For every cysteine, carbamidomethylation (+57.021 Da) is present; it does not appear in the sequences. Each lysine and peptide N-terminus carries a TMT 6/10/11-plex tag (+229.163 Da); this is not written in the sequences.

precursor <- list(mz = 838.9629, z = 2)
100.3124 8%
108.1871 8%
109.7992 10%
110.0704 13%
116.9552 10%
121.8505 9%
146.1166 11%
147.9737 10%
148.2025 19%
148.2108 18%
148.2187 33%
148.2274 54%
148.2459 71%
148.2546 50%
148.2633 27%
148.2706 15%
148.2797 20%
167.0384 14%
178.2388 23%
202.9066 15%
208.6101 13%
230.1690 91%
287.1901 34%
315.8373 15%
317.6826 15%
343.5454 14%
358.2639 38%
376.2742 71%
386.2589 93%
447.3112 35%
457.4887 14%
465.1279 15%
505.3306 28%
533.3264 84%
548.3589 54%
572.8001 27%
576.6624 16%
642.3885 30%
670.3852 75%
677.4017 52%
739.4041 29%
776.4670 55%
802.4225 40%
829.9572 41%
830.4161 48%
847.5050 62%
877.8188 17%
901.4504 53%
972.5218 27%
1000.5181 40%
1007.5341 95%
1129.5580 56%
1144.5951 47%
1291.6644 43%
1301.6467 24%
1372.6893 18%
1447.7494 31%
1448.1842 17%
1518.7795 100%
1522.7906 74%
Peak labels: y7 1007.5341; b2 386.2589; cleaved tag 230.1690; b3 533.3264; b4 670.3852; y1 376.2742; y6 847.5050; b8 1129.5580; y5 776.4670; y3 548.3589; b6 901.4504; y4 677.4017; b5 830.4161; y8 1144.5951; y9 1291.6644; precursor-18^2 829.9572; b7 1000.5181; a5 802.4225; a2 358.2639; y2 447.3112; b1 287.1901; a4 642.3885; a3 505.3306; y8^2 572.8001; a7 972.5218; b10 1301.6467; imm(H) 110.0704
Suggested sequence: GVFHCAVETAK
Probability correct: 0.99
Chemical formula: C69[13C]8H123N17[15N]2O20S
Calculated monoisotopic mass: 1675.9122 Da
Error: -0.5 ppm
Intensity explained: 63%
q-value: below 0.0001
Source protein: Large ribosomal subunit protein bL12 oligomerization domain-containing protein (MRPL12, A0ABI7ZN58)
Residues: 365-375
Observed mass: 1675.911 Da

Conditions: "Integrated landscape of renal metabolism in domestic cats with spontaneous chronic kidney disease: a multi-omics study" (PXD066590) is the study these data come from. Taxon: Felis catus. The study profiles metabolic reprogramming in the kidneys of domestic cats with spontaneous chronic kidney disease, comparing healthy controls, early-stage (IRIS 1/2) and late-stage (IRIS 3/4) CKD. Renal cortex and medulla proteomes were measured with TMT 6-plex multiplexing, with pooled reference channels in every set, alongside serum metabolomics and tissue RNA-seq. Protein cleavage by trypsin. Instrument for these spectra: Orbitrap Fusion Lumos.